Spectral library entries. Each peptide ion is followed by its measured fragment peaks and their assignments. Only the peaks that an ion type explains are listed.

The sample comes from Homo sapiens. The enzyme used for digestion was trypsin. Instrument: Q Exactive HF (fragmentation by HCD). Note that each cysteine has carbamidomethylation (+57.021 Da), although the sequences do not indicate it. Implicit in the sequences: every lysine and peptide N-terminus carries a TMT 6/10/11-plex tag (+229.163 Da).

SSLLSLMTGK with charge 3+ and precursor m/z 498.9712
230.1705|50 [intact tag]
233.0957|4 [int. MT]
317.2023|11 [b1]
376.2397|8 [a2]
376.2758|29 [y1]
386.2234|5 [b2-18]
404.2343|41 [b2]
433.2973|87 [y2]
489.3236|28 [a3]
516.3347|6 [y3-18]
517.3187|100 [b3]
534.3452|80 [y3]
602.4081|10 [a4]
630.4025|61 [b4]
647.3749|15 [y4-18]
665.3855|24 [y4]
689.4400|13 [a5]
699.4241|86 [b5-18]
717.4346|68 [b5]
802.5222|7 [a6]
812.5078|10 [b6-18]
830.5190|8 [b6]
Probability correct: 0.99

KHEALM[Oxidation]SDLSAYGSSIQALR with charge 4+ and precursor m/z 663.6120
110.0716|25 [imm H]
136.0758|100 [imm Y]
158.0925|11 [y1-17]
175.1190|50 [y1]
230.1704|68 [intact tag]
359.2396|12 [y3]
362.7470|10 [b2^2+]
395.5670|10 [b6^3+]
427.2685|36 [b3^2+]
462.7869|59 [b4^2+]
462.9198|15 [b8^3+]
487.2986|22 [y4]
519.3290|49 [b5^2+]
592.8469|19 [b6^2+]
600.3840|15 [y5]
687.4150|19 [y6]
693.8762|61 [b8^2+]
750.4187|14 [b9^2+]
774.4467|23 [y7]
784.9291|28 [b10-18^2+]
831.4681|73 [y8]
994.5308|26 [y9]
Probability correct: 0.99

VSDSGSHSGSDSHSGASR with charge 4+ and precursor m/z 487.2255
110.0716|100 [imm H]
145.0607|3 [int. SG]
158.0925|6 [y1-17]
175.1190|11 [y1]
197.1032|4 [int. SH-28]
207.0878|3 [int. SH-18]
225.0982|10 [int. SH]
230.1702|10 [intact tag]
245.1245|4 [y2-17]
298.6483|3 [y6-18^2+]
301.2436|4 [a1]
307.6538|4 [y6^2+]
329.2386|4 [b1]
390.2097|13 [y4]
416.2707|4 [b2]
450.2244|3 [b7^2+]
459.2307|4 [y5-18]
477.2417|31 [y5]
531.2975|12 [b3]
618.3294|4 [b4]
623.2820|3 [b11^2+]
675.3525|10 [b5]
701.3315|3 [y7]
734.3884|8 [a6]
744.3724|6 [b6-18]
762.3834|13 [b6]
Probability correct: 0.99